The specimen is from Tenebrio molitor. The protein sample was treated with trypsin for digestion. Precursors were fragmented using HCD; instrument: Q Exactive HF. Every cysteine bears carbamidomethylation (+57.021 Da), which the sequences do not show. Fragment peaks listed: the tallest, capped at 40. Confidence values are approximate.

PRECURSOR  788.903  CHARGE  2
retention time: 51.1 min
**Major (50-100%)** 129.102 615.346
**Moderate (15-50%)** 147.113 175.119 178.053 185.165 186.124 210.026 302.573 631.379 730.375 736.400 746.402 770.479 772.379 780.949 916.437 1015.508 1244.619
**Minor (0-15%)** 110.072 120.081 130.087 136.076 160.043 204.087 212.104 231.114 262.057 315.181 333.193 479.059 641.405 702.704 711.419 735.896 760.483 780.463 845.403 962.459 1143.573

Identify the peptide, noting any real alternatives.
GKFTQVADDPETLR
Est. probability: 99%

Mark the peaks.
120.081 immonium F, 175.119 y1, 186.124 b2, 315.181 b3-H2O, 333.193 b3, 615.346 y5, 730.375 y6, 845.403 y7, 916.437 y8, 962.459 b9, 1015.508 y9, 1143.573 y10, 1244.619 y11

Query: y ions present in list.
y1, y5, y6, y7, y8, y9, y10 and y11.

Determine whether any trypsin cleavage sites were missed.
Cleavage did not occur after K2; the total is 1.